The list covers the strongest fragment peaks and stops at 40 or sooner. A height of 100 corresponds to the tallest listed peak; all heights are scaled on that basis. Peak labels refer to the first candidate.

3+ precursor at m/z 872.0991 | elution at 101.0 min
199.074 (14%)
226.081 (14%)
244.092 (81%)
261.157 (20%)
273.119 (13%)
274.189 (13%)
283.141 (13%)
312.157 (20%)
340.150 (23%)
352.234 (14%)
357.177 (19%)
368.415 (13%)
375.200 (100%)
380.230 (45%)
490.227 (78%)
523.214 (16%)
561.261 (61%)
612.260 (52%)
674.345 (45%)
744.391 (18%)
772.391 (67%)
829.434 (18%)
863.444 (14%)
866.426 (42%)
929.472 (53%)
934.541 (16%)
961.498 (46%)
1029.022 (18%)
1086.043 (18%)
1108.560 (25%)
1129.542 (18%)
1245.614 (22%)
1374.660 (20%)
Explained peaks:
261.157  y3 +GGK
375.200  y4 +N
490.227  y5 +D
561.261  y6 +A
674.345  y7 +I
961.498  y10 +STV
1108.560  y11 +F
1245.614  y12 +H
1374.660  y13 +E
744.391  y14^2 +I
829.434  y16^2 +GL
929.472  y18^2 +AE
1029.022  y20^2 +AQ
1086.043  y21^2 +N
1129.542  y22^2 +S
244.092  b2 +QD
357.177  b3 +L
226.081  b2-H2O
340.150  b3-NH3
612.260  b6-NH3
866.426  p-NH3^3
273.119  int. SNA
Best hit: QDLSNAQAEGLIEHFSTVIADNGGK
Certainty: high, 99%
Theoretical neutral mass: 2613.2671 Da
Mass error: +3.2 ppm
Explained intensity: 77%
Bond coverage: 16 of 24
Protein's organism: Paracoccus denitrificans
Observed mass: 2613.275 Da
Order not fixed by the main ion series: Q1-D2, A6-Q7, A8-E9, G10-L11, S16-V18, G23-K25

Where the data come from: The sample under study is from Paracoccus denitrificans PD1222. The study asks how marine Proteobacteria assimilate glyoxylate derived from glycolate, and proposes the β-hydroxyaspartate cycle. The proteome of Paracoccus denitrificans grown on glycolate was compared with growth on succinate, with four replicate cultures per carbon source. The sample: strain: PD1222; material: cells; time: mid-exponential phase; extract: SDS lysate, tryptic peptides (SP3). Peptides were produced with trypsin as the protease. MS/MS acquired on Q Exactive.